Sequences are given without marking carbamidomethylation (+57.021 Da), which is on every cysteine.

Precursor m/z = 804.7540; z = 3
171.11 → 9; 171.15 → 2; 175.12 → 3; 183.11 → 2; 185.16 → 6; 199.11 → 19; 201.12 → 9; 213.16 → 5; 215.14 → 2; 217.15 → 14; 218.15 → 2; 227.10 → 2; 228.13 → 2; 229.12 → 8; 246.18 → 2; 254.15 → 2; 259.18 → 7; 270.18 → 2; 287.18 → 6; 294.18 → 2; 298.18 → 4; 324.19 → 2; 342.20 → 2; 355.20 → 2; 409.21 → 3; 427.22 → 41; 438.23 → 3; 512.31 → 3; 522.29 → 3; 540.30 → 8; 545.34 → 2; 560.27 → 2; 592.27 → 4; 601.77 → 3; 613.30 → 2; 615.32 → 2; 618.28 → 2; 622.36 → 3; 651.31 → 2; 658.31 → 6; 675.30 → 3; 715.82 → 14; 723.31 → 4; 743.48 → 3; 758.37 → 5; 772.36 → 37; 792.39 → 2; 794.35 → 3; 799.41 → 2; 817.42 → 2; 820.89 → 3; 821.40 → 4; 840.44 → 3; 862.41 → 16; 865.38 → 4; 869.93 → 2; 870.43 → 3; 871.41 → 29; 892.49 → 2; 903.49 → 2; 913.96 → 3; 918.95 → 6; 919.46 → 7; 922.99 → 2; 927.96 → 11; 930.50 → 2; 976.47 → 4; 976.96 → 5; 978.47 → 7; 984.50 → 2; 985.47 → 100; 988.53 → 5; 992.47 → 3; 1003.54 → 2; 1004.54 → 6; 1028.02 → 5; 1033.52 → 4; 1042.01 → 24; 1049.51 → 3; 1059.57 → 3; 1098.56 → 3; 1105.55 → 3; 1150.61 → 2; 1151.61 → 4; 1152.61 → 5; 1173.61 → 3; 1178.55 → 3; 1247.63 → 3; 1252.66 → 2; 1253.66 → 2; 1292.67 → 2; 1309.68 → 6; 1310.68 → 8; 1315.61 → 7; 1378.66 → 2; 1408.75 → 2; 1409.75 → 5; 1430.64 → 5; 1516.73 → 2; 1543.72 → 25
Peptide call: DLPEHMAALAEHDIPTIDLLVV [0.99]
Precursor error: -0.2 ppm; Intensity explained: 72%; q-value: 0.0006; Source protein: Bifunctional purine biosynthesis protein PurH (purH, Q0KEC0); Residues: 79-100; Species: Cupriavidus necator; Neutral mass: 2411.240 Da; Peptide ends: one end was not made by the enzyme; Stretches of unproven order: D1-L2, P3-H5
Fragment annotation: 217.15 -> y2, 229.12 -> b2, 592.27 -> b5, 723.31 -> b6, 794.35 -> b7, 865.38 -> b8, 978.47 -> b9, 1049.51 -> b10, 1178.55 -> b11, 1315.61 -> b12, 658.31 -> b12^2, 1430.64 -> b13, 715.82 -> b13^2, 1543.72 -> b14, 772.36 -> b14^2, 820.89 -> b15^2, 871.41 -> b16^2, 927.96 -> b17^2, 985.47 -> b18^2, 1042.01 -> b19^2, 1098.56 -> b20^2, 862.41 -> b16-H2O^2, 918.95 -> b17-H2O^2, 976.47 -> b18-H2O^2, 201.12 -> a2, 298.18 -> a3, 171.11 -> internal PT-CO, 185.16 -> internal LV-CO, 199.11 -> internal PT, 213.16 -> internal LV, 215.14 -> internal TI, 227.10 -> internal PE, 342.20 -> internal IDL, 427.22 -> internal DIPT, 540.30 -> internal PTIDL, 821.40 -> b15^2+i, 919.46 -> b17-H2O^2+i, 976.96 -> b18-H2O^2+i

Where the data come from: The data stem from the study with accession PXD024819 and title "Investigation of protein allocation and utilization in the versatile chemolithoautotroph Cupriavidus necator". The analysed material came from Cupriavidus necator H16. Experimental condition: strain: H16 (DSM 428); genome: GCA_000009285.2; material: whole cells; setting: chemostat steady state; medium: minimal medium, ammonium limitation (fructose carbon source); dilution rate: 0.25 per hour. The digestion used trypsin. Instrument: Q Exactive HF; fragmentation: HCD.